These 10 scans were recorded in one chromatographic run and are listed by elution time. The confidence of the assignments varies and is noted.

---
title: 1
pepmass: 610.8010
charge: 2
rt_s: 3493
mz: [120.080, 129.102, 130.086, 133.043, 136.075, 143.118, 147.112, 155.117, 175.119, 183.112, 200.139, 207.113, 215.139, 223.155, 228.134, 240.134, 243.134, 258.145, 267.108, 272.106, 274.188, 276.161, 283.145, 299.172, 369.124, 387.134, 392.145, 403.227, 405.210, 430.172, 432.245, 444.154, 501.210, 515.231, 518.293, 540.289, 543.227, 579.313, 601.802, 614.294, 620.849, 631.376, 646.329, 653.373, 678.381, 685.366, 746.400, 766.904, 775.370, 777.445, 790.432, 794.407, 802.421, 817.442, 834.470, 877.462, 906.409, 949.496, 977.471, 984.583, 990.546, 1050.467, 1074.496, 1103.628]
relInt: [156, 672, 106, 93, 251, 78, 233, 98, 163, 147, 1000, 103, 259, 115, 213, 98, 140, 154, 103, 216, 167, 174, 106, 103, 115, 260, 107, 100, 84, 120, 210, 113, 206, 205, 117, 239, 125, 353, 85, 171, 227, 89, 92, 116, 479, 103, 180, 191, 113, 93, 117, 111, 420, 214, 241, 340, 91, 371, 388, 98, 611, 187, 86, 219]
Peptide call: C[Pyro-carbamidomethyl]KDGVVFGVEK (confidence 75%)
Fragment assignments: y1 = 147.112 | y4 = 432.245 | y5 = 579.313 | y6 = 678.381 | y7 = 777.445 | y8 = 834.470 | y9 = 949.496 | b2 = 272.106 | b3 = 387.134 | b4 = 444.154 | b5 = 543.227 | b10 = 1074.496 | y1-H2O = 129.102 | y1-NH3 = 130.086 | y2-H2O = 258.145 | y8-NH3 = 817.442 | b3-H2O = 369.124 | a5 = 515.231 | precursor-H2O^2 = 601.802 | imm F = 120.080

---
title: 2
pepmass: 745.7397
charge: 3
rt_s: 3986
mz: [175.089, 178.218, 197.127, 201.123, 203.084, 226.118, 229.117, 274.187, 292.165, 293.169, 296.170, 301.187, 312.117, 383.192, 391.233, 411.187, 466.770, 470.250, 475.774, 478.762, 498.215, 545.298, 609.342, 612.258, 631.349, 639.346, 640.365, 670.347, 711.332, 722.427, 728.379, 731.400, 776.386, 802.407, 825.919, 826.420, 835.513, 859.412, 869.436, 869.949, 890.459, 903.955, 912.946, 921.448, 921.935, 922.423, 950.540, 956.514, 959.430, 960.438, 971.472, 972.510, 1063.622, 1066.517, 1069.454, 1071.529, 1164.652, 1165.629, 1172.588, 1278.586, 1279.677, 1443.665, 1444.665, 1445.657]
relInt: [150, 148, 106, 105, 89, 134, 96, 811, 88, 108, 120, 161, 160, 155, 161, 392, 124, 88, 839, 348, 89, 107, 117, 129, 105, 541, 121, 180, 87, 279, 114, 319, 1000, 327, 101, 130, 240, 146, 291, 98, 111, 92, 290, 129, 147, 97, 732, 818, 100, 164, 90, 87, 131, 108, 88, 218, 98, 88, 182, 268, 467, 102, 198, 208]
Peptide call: RLHTTLLDITDPQSVQQAAK (confidence 90%)
Precursor error: -2.1 ppm
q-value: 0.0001
Protein: Retinol dehydrogenase 5 (RDH5, Q92781)
Fragment assignments: y5 = 545.298 | y7 = 731.400 | y9 = 956.514 | y9^2 = 478.762 | y10 = 1071.529 | y11 = 1172.588 | b5 = 609.342 | b6 = 722.427 | b7 = 835.513 | b8 = 950.540 | b8^2 = 475.774 | b9 = 1063.622 | b10 = 1164.652 | b11 = 1279.677 | y2-NH3 = 201.123 | y9-NH3^2 = 470.250 | b5-H2O^2 = 296.170 | b8-H2O^2 = 466.770 | b11-H2O^2 = 631.349

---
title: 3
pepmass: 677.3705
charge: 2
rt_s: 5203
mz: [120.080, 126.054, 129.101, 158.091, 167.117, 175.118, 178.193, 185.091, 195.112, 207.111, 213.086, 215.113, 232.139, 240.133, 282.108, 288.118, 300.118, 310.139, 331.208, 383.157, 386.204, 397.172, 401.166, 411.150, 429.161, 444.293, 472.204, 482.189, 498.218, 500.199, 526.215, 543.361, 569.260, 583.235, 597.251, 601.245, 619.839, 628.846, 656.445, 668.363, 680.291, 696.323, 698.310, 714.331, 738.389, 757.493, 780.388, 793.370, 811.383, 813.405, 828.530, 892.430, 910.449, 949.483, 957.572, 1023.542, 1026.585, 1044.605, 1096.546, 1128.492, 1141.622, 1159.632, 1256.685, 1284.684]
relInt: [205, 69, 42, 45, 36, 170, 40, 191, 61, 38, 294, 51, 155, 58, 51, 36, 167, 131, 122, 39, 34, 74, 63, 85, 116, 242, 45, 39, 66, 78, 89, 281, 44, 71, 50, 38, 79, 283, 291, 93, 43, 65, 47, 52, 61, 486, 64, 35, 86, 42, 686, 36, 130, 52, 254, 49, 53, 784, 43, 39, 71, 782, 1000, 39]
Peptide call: PPDSEATLVLVGR (confidence 99%)
Precursor error: -2.6 ppm
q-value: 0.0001
Protein: Band 3 anion transport protein (SLC4A1, P02730)
Fragment assignments: y1 = 175.118 | y2 = 232.139 | y3 = 331.208 | y4 = 444.293 | y5 = 543.361 | y6 = 656.445 | y7 = 757.493 | y8 = 828.530 | y9 = 957.572 | y10 = 1044.605 | y11 = 1159.632 | y12 = 1256.685 | y12^2 = 628.846 | b2 = 195.112 | b3 = 310.139 | b4 = 397.172 | b5 = 526.215 | b6 = 597.251 | b8 = 811.383 | b9 = 910.449 | b10 = 1023.542 | y1-NH3 = 158.091 | y2-NH3 = 215.113 | y10-H2O = 1026.585 | y11-H2O = 1141.622 | y12-H2O^2 = 619.839 | b7-H2O = 680.291 | b8-H2O = 793.370 | a2 = 167.117 | a5 = 498.218 | a6 = 569.260 | precursor-H2O^2 = 668.363 | int. PD-CO = 185.091 | int. PD = 213.086 | int. PDS-H2O = 282.108 | int. SEA = 288.118 | int. PDS = 300.118 | int. PDSE = 429.161 | int. PDSEA = 500.199 | int. PDSEAT = 601.245

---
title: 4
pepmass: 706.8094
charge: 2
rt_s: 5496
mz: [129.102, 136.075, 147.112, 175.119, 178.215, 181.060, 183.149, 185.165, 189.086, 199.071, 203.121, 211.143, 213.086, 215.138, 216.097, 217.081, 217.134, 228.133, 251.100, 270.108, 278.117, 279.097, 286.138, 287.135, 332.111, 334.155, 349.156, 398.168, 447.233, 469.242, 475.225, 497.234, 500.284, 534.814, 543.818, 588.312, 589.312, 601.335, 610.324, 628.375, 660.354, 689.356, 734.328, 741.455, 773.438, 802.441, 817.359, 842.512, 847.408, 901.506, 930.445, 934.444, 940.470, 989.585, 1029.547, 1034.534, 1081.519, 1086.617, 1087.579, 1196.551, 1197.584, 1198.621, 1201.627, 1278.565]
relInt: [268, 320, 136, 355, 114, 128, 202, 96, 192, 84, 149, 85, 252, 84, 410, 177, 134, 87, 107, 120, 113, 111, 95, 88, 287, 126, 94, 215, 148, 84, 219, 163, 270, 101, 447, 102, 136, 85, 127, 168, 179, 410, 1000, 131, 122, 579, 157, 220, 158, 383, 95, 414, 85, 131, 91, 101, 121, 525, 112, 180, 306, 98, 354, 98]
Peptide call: SEDFSLPAYMD[Dehydrated]R (confidence 80%)
Fragment assignments: y1 = 175.119 | y6 = 734.328 | y7 = 847.408 | y8 = 934.444 | y9 = 1081.519 | y10 = 1196.551 | b2 = 217.081 | b3 = 332.111 | b2-H2O = 199.071 | a2 = 189.086 | imm Y = 136.075

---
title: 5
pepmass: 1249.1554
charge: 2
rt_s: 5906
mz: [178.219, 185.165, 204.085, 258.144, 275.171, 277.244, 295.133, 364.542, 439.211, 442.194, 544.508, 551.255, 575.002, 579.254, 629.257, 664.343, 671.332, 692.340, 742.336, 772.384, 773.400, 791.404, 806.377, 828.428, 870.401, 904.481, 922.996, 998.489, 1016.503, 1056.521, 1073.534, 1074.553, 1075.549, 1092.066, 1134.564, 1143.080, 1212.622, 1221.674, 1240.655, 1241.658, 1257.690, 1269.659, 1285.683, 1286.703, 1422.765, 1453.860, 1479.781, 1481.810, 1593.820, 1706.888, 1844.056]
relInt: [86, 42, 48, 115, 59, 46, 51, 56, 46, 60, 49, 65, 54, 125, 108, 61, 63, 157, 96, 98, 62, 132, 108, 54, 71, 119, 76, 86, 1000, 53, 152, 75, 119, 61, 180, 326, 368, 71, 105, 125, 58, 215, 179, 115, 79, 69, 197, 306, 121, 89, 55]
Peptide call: VIPSQEHLNGPLPVPFTN[Ammonia-loss]GEIQK (confidence 35%)
Fragment assignments: y2 = 275.171 | y6 = 671.332 | y7 = 772.384 | y9 = 1016.503 | y11 = 1212.622 | y13 = 1422.765 | y14 = 1479.781 | y15 = 1593.820 | y21^2 = 1143.080 | b7 = 791.404 | b8 = 904.481 | b10 = 1075.549 | b12 = 1285.683 | b14 = 1481.810 | y2-NH3 = 258.144 | y9-H2O = 998.489 | y21-NH3^2 = 1134.564 | b7-H2O = 773.400 | a2 = 185.165 | a12 = 1257.690 | precursor-NH3^2 = 1240.655 | int. PSQE = 442.194 | int. PSQEH = 579.254 | int. PFTN[Ammonia-loss]GE = 629.257

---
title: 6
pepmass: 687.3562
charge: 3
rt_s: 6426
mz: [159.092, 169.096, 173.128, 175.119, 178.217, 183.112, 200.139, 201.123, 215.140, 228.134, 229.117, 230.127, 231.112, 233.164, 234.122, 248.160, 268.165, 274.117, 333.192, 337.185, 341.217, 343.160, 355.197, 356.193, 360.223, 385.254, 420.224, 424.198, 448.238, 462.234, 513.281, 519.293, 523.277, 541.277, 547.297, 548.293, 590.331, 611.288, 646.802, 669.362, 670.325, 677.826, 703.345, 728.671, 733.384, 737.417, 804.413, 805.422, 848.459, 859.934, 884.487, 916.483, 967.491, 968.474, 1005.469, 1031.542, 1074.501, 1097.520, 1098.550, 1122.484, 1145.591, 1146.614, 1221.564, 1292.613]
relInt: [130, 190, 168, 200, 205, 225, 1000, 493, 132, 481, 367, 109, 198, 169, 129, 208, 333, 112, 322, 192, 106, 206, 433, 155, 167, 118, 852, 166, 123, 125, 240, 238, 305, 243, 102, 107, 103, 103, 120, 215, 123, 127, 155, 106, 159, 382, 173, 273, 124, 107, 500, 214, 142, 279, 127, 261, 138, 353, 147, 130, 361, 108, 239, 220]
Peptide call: NLQVSLLAVD[Dehydrated]EMHQDLPR (confidence 20%); NLQVSLLAVDEMHQD[Dehydrated]LPR (confidence 15%)
Positional isomers that this scan does not fully resolve.
Fragment assignments, taking the likeliest candidate: y1 = 175.119 | y3 = 385.254 | y9 = 1122.484 | y10 = 1221.564 | y10^2 = 611.288 | y11 = 1292.613 | y11^2 = 646.802 | y12^2 = 703.345 | b2 = 228.134 | b3 = 356.193 | b11-H2O = 1146.614 | a2 = 200.139 | int. LQV = 341.217

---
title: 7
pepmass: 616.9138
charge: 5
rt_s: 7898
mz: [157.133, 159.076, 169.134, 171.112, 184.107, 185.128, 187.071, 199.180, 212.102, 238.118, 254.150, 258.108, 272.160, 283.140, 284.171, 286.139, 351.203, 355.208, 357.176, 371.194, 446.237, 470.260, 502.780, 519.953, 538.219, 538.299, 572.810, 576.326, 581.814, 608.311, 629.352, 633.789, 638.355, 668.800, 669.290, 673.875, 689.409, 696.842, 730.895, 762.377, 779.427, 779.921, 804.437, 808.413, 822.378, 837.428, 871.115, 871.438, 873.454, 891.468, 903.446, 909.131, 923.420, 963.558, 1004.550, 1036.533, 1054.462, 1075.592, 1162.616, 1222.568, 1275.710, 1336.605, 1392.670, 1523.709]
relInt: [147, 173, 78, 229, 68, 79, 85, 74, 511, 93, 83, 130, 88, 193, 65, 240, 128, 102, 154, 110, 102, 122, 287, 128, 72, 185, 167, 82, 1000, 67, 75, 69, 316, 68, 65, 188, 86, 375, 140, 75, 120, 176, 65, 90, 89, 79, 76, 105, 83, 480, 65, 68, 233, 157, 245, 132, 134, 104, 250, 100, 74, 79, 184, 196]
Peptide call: no peptide assigned

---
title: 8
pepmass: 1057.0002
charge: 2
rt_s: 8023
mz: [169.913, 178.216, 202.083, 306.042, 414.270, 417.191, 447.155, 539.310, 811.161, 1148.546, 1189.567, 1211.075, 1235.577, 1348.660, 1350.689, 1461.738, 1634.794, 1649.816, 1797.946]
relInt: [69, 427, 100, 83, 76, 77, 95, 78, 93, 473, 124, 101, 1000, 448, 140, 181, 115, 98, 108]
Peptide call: SNFDSTLISPNS[Formyl]VFSQWR (confidence 20%); SNFDSTLISPNSVFS[Formyl]QWR (confidence 20%)
Positional isomers that this scan does not fully resolve.
Fragment assignments, taking the likeliest candidate: y9 = 1148.546 | y10 = 1235.577 | y11 = 1348.660 | y12 = 1461.738 | y14 = 1649.816 | b2 = 202.083 | b4-NH3 = 447.155

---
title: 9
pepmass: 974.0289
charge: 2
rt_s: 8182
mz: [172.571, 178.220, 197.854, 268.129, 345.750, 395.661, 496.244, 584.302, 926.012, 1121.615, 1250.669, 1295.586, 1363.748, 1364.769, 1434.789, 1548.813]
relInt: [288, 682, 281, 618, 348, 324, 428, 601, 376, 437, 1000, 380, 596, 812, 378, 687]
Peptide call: PTSINAIEAYSGANGILKK (confidence 90%)
Precursor error: -2.1 ppm
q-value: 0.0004
Protein: 3-hydroxyisobutyrate dehydrogenase, mitochondrial (HIBADH, P31937)
Fragment assignments: y11 = 1121.615 | y12 = 1250.669 | y13 = 1363.748 | y14 = 1434.789 | y15 = 1548.813 | b6 = 584.302 | b3-H2O = 268.129 | b5-NH3 = 496.244

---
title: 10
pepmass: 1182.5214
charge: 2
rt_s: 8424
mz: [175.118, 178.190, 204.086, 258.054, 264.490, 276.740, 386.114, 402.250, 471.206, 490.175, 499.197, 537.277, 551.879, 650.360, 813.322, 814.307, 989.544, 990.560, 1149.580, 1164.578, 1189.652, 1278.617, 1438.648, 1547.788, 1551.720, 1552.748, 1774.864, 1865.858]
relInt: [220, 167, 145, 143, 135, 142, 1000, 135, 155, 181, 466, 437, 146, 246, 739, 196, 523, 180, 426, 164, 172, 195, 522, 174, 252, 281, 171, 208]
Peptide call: C[Carbamidomethyl]N[Ammonia-loss]QIANELC[Carbamidomethyl]EC[Carbamidomethyl]PELLGSAFR (confidence 60%); C[Carbamidomethyl]NQ[Ammonia-loss]IANELC[Carbamidomethyl]EC[Carbamidomethyl]PELLGSAFR (confidence 10%)
Positional isomers that this scan does not fully resolve.
Fragment assignments, taking the likeliest candidate: y1 = 175.118 | y5 = 537.277 | y6 = 650.360 | y9 = 989.544 | y10 = 1149.580 | y11 = 1278.617 | y12 = 1438.648 | y13 = 1551.720 | y16 = 1865.858 | b2 = 258.054 | b3 = 386.114 | b4 = 499.197 | b7 = 813.322 | a4 = 471.206

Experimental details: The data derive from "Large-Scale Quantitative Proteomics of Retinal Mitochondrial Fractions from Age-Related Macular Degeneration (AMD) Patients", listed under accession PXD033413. Species sampled: Homo sapiens. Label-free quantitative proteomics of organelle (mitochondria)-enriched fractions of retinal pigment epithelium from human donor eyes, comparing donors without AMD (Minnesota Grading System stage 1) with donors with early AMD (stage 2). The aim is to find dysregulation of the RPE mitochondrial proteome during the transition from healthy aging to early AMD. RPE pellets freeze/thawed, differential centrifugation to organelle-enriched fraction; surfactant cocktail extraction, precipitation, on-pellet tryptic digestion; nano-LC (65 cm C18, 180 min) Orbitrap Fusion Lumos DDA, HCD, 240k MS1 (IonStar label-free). Sample conditions: material: retinal pigment epithelium, organelle-enriched fraction; clinical group: no AMD (Minnesota Grading System stage 1). Digestion of the proteins employed trypsin. Analysis was carried out on Orbitrap Fusion Lumos.